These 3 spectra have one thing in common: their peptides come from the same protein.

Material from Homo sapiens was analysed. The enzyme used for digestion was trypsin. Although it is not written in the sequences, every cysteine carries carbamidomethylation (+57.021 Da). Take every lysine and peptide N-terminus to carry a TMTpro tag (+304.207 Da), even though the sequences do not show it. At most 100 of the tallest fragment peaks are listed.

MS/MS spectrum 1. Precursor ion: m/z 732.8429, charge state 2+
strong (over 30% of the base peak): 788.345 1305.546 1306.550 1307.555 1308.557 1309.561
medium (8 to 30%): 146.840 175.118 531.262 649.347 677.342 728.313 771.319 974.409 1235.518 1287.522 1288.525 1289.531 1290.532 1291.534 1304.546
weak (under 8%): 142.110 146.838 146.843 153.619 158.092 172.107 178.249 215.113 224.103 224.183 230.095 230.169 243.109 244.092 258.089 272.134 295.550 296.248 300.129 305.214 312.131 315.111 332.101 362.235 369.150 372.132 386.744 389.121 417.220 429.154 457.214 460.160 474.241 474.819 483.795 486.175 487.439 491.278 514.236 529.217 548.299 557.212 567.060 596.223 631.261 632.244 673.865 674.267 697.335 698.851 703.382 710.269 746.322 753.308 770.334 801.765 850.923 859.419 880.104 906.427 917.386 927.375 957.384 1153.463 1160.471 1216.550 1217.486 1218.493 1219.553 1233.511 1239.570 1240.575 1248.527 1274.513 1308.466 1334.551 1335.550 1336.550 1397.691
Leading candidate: GEGEPCGGGGAGR
How sure: 99%
Matched peaks:
158.092: y_1-NH3
175.118: y_1
215.113: y_2-NH3
243.109: int GGGA
305.214: tag ion
315.111: int PCG
332.101: int CGGG
362.235: b_1
372.132: int PCGG
417.220: y_5
429.154: int PCGGG
457.214: y_6-NH3
474.241: y_6
486.175: int PCGGGG
491.278: b_2
514.236: y_7-NH3
531.262: y_7
548.299: b_3
649.347: a_4
674.267: y_8-NH3
677.342: b_4
771.319: y_9-NH3
788.345: y_9
917.386: y_10
957.384: y_11-NH3
974.409: y_11

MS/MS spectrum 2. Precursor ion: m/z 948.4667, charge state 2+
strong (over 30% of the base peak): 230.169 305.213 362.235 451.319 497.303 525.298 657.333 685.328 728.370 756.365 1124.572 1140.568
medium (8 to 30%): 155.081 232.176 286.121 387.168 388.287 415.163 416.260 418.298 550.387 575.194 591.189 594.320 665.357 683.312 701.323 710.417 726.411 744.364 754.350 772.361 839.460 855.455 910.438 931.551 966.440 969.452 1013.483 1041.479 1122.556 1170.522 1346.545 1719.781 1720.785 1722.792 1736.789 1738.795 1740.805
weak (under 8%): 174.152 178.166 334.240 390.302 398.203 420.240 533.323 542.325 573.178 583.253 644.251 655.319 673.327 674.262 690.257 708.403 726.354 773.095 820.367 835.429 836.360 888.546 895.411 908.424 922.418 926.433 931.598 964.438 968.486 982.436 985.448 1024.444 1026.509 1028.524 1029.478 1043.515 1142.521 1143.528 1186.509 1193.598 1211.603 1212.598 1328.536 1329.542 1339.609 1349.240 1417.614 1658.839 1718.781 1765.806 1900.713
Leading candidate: GYCAPGM[Oxidation]ECVK
How sure: 99%
Matched peaks:
155.081: int PG
305.213: tag ion
334.240: a_1
362.235: b_1
451.319: y_1
497.303: a_2
525.298: b_2
550.387: y_2
591.189: int PGM[Oxidation]EC
657.333: a_3
685.328: b_3
690.257: int PGM[Oxidation]ECV
710.417: y_3
728.370: a_4
756.365: b_4
839.460: y_4
910.438: b_6
968.486: y_5-H2O
1043.515: y_6
1122.556: y_7-H2O
1140.568: y_7
1186.509: b_8
1193.598: y_8-H2O
1211.603: y_8
1212.598: y_8 iso1
1328.536: b_9-H2O
1329.542: b_9-H2O iso1
1346.545: b_9

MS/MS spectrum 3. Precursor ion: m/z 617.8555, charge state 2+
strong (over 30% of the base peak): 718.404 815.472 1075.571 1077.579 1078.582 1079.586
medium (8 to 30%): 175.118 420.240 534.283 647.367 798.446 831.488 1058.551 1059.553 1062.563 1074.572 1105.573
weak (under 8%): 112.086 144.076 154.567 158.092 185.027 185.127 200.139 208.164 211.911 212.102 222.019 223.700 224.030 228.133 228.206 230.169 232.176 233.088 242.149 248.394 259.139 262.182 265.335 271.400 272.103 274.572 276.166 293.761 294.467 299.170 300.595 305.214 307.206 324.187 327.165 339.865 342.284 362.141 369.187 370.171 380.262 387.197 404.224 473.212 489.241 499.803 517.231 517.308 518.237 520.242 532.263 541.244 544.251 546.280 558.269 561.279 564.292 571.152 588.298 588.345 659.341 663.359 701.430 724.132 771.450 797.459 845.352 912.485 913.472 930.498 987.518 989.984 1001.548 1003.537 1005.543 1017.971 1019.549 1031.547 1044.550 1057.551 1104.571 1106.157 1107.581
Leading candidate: DNLAIQTR
How sure: 99%
Matched peaks:
112.086: imm(R-NH3)
158.092: y_1-NH3
175.118: y_1
259.139: y_2-NH3
276.166: y_2
299.170: int NLA
305.214: tag ion
387.197: y_3-NH3
404.224: y_3
420.240: b_1
517.308: y_4
534.283: b_2
588.345: y_5
647.367: b_3
701.430: y_6
718.404: b_4
797.459: y_7-H2O
798.446: y_7-NH3
815.472: y_7
831.488: b_5

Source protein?
Insulin-like growth factor-binding protein 7 (IGFBP7, Q16270).

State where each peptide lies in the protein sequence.
GEGEPCGGGGAGR (66-78), GYCAPGMECVK (79-89), DNLAIQTR (214-221).

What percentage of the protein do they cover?
Covered residues: 32/282 (11%).